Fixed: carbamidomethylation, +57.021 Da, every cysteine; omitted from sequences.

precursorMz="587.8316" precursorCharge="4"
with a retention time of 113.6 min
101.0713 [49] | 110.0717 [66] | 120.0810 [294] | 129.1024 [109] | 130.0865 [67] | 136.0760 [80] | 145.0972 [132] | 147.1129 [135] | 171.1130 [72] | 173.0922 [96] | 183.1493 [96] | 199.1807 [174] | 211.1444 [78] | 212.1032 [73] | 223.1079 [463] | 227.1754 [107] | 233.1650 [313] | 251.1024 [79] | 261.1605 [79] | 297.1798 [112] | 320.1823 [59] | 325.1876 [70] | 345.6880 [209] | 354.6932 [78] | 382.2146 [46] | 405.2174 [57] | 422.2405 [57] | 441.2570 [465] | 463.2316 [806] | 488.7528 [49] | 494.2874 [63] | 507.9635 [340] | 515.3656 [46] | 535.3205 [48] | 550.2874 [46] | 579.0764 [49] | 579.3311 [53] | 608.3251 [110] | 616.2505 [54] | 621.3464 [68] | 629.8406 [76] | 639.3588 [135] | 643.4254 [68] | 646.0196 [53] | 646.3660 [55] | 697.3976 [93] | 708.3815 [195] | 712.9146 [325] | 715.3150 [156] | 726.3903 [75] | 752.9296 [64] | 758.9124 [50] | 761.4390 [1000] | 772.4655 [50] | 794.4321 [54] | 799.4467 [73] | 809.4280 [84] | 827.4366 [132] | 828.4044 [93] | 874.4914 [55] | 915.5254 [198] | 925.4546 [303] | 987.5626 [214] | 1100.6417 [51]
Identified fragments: y1 +K = 147.1129, y4 +LVR = 515.3656, y5 +Q = 643.4254, y6 +E = 772.4655, y8 +SQ = 987.5626, y8^2+ = 494.2874, y9 +I = 1100.6417, y12^2+ +PNL = 712.9146, y13^2+ +P = 761.4390, y13^3+ = 507.9635, b5 = 441.2570, b7 +PT = 639.3588, b7^2+ = 320.1823, b8 +S = 726.3903, b9 +T = 827.4366, y1-H2O = 129.1024, y1-NH3 = 130.0865, y13-NH3^2+ = 752.9296, b7-H2O = 621.3464, b8-H2O = 708.3815, b8-H2O^2+ = 354.6932, b9-H2O = 809.4280, b9-H2O^2+ = 405.2174, a9 = 799.4467, int. GL = 171.1130, int. LI-CO = 199.1807, int. PN = 212.1032, int. LI = 227.1754, int. PNL = 325.1876, int. PPNL = 422.2405, int. PPNLI = 535.3205, immonium Q = 101.0713
Proposed sequence: RGLGGPTSTPPNLISQEQLVRK [near certain, 99%]
PTMs: none
Monoisotopic mass: 2347.2972 Da
Precursor error: +0.0 ppm
Matched intensity: 51%
Backbone bonds with an ion: 11 of 21

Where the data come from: Sample origin: Homo sapiens. Sample conditions: method: Q Exactive, LC-MS/MS. Protein digestion was performed with trypsin. The fragmentation method was HCD.